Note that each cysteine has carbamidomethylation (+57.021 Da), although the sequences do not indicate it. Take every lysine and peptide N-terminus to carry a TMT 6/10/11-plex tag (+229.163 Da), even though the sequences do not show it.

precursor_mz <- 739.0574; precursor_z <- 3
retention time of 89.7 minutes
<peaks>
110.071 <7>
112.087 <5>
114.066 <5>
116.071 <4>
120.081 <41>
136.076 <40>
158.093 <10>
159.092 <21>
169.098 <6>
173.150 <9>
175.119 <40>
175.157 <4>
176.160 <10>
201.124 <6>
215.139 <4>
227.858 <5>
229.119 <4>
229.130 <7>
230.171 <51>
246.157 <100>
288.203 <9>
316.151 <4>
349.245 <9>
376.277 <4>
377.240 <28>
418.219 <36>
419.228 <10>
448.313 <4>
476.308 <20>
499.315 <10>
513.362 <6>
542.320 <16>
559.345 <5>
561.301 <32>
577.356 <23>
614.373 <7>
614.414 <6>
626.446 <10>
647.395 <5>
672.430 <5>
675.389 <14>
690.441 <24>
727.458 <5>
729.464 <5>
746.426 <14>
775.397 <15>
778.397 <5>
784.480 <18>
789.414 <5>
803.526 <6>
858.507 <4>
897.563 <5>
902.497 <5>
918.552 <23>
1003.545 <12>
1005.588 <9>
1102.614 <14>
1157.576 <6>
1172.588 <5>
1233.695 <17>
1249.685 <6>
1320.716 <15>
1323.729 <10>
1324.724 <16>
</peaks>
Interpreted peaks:
ion	m/z
y1 +R	175.119
y6	729.464
y7 +E	858.507
b5	675.389
b6 +A	746.426
y1-17	158.093
a5	647.395
imm. R-17	112.087
imm. F	120.081
imm. Y	136.076
imm. W	159.092
whole tag	230.171
Suggested sequence: TSSGLAFYDWETLQLVR
Reliability: 90%
Elemental formula: C99[13C]4H156N23[15N]O30; Monoisotopic mass: 2214.1524 Da; Precursor error: -0.9 ppm; Explained intensity: 28%; Backbone bonds with an ion: 5 of 16; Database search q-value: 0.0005; Taxon: Drosophila melanogaster; Precursor neutral mass: 2214.150 Da; Residues the ladder does not order: T1-L5, F7-W10, T12-V16

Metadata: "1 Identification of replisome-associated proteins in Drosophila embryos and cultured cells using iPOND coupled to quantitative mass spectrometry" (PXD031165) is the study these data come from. Derived from Drosophila melanogaster. Sample conditions: extract: iPOND streptavidin pull-down of EdU-labelled nascent chromatin; multiplexed conditions: EdU pulse and thymidine chase replicates. The digesting enzyme was trypsin. Fragmentation | HCD.